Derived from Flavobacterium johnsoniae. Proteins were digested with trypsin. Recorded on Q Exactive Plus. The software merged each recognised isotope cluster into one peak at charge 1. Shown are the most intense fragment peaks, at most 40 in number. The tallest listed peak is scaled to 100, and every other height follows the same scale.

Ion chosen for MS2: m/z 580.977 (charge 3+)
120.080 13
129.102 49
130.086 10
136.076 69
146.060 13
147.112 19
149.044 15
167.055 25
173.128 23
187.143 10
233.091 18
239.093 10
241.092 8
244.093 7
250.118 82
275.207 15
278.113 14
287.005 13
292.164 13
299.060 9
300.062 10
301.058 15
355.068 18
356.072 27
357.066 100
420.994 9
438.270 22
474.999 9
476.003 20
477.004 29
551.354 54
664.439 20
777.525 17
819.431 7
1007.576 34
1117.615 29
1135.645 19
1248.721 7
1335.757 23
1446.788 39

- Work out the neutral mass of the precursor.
  (m/z − 1.00728) × 3 = 1739.909 Da.

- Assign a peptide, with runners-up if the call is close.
  NYQSLQDDLILYKK
How sure: firm
Other contenders: n/a

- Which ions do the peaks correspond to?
  a2 250.118
immonium Y 136.076
y4 551.354
y1-H2O 129.102
y12-NH3 1446.788
y8 1007.576
y9-H2O 1117.615
y11 1335.757
y3 438.270
y5 664.439
y9 1135.645
y1 147.112
y6 777.525
y2 275.207
b2 278.113
YK internal 292.164
y1-NH3 130.086
QD internal 244.093
y10 1248.721

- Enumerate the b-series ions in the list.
  b2.

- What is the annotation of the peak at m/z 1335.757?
  m/z 1335.757 is identified as y11, representing the last 11 residues (SLQDDLILYKK), charge 1+.